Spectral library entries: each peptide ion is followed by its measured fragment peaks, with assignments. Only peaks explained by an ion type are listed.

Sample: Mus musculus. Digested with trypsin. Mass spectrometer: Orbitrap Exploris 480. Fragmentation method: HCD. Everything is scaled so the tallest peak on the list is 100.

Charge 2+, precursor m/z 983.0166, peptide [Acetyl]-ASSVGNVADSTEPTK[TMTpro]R
175.12 25 y1
183.08 14 b2-H2O
201.09 12 b2
270.11 98 b3-H2O
271.14 15 int. VGN
288.12 41 b3
359.19 12 a4
369.18 72 b4-H2O
387.19 37 b4
444.21 36 b5
654.86 12 y9²⁺
657.32 24 b7
788.50 23 y4-NH3
789.93 20 y12²⁺
805.53 76 y4
934.57 11 y5
974.51 19 prec-NH3²⁺
1035.62 16 y6
1122.65 73 y7
1237.68 48 y8
1308.71 100 y9
1407.79 26 y10
1521.83 21 y11
1561.83 13 y12-NH3
1578.85 57 y12
Estimated confidence: 0.99